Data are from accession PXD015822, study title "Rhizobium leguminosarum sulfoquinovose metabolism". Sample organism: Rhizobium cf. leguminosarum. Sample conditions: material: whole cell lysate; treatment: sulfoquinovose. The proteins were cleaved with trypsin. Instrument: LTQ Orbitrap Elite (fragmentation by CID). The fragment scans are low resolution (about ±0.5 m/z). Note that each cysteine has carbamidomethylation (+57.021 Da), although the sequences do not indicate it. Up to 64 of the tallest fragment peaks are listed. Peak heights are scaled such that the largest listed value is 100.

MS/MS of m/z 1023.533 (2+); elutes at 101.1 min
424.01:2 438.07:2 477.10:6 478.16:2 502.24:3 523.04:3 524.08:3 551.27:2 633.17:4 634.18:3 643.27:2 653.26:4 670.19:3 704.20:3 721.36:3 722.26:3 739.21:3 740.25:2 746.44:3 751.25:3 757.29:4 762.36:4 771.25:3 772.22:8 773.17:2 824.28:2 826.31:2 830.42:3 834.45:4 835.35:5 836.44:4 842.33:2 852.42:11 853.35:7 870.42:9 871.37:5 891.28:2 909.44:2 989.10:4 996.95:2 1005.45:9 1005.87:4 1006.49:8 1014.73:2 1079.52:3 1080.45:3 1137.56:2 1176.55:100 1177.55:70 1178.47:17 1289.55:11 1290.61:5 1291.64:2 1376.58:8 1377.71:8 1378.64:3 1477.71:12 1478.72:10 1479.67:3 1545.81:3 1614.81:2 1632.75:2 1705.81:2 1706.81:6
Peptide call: QLVDITSLPGMENFSPVAK, very high, 99%
Molecular formula: C91H148N22O29S
Share of listed intensity explained: 67%
Bonds covered: 10 of 18
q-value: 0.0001
Order taken from the database: Q1-V3, D4-I5, G10-M11, N13-F14, P16-K19
Fragment annotation: b5-H2O = 551.27 | b6-NH3 = 653.26 | b6 = 670.19 | b7 = 757.29 | y7 = 762.36 | b8-H2O = 852.42 | b8 = 870.42 | b8 iso1 = 871.37 | y8 = 891.28 | y9-NH3 = 1005.45 | y10 = 1079.52 | b11-H2O = 1137.56 | y11 = 1176.55 | y11 iso1 = 1177.55 | y12 = 1289.55 | y12 iso1 = 1290.61 | y13 = 1376.58 | y13 iso1 = 1377.71 | y14 = 1477.71 | y14 iso1 = 1478.72 | b14 = 1545.81 | b15-H2O = 1614.81 | b15 = 1632.75 | y16 = 1705.81